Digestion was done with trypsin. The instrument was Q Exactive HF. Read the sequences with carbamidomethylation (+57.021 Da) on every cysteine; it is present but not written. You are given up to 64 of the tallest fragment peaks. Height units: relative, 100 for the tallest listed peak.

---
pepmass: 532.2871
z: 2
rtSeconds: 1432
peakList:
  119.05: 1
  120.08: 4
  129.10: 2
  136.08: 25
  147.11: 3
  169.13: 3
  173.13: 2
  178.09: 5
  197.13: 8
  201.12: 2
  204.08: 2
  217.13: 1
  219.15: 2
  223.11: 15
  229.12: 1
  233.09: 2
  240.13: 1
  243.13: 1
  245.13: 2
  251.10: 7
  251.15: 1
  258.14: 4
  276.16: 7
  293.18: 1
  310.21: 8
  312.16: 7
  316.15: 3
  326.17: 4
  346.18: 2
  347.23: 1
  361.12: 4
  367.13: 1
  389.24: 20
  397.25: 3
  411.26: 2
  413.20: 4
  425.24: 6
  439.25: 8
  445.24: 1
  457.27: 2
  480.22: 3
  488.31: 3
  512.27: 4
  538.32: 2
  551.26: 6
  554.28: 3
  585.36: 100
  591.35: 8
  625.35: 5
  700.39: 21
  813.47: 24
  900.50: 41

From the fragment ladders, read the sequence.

The precursor ion at m/z 532.2871 carries charge 2+, so its neutral mass is 1062.560 Da.

Stepping through the y ions from the C-terminus, beginning from water plus a proton (19.018):
y1 147.11: +128.09 = K
y2 276.16: +129.05 = E
y3 389.24: +113.08 = L/I
y4 488.31: +99.07 = V
y5 585.36: +97.05 = P
y6 700.39: +115.03 = D
y7 813.47: +113.08 = L/I
y8 900.50: +87.03 = S
Last y ion to MH+: 163.07 = Y

The spectrum matches YSLDPVIEK, whose calculated mass is 1062.560 Da. The masses do not tell L from I, so that choice is not read from the ladders.

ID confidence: 99%
Annotated peaks: 147.11 [y1 +K], 276.16 [y2 +E], 389.24 [y3 +I], 488.31 [y4 +V], 585.36 [y5 +P], 293.18 [y5^2], 700.39 [y6 +D], 813.47 [y7 +L], 900.50 [y8 +S], 251.10 [b2 +YS], 129.10 [y1-H2O], 258.14 [y2-H2O], 233.09 [b2-H2O], 346.18 [b3-H2O], 223.11 [a2], 169.13 [internal-PV-CO], 173.13 [internal-SL-CO], 197.13 [internal-PV], 201.12 [internal-SL], 229.12 [internal-LD], 243.13 [internal-IE], 310.21 [internal-PVI], 312.16 [internal-DPV], 316.15 [internal-SLD], 326.17 [internal-LDP], 413.20 [internal-SLDP], 425.24 [internal-LDPV], 439.25 [internal-PVIE], 136.08 [Y immonium]